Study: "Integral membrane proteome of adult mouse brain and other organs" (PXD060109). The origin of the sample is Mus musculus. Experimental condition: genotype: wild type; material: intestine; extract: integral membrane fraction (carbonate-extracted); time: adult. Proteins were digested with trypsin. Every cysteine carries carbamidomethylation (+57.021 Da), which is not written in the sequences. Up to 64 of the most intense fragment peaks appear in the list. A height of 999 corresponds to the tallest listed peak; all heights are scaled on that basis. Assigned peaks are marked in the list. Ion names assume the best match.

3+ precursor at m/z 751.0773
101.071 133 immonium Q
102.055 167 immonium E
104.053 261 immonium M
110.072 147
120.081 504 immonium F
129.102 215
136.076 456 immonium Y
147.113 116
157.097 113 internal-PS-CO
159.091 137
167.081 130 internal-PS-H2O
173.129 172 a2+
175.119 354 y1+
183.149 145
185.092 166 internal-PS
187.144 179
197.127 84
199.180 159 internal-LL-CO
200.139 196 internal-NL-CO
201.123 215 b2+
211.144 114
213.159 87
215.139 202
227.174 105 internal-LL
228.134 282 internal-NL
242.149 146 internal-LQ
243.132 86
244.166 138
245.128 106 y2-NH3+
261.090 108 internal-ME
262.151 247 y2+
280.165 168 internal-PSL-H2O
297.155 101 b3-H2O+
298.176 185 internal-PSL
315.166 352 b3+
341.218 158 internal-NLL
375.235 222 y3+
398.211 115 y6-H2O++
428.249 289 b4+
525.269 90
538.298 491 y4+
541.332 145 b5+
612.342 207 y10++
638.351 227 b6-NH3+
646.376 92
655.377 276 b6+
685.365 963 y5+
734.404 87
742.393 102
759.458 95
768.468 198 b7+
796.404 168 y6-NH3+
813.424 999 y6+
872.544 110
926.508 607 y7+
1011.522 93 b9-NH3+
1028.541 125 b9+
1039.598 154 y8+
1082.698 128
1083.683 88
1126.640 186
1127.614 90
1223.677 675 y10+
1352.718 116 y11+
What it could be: {"ISNLLNIMEPSLLQFYISR": "99%"}
Mods: none
Monoisotopic mass: 2250.2082 Da
Precursor mass error: +0.8 ppm
Intensity explained: 80%
Backbone bonds with an ion: 16 of 18
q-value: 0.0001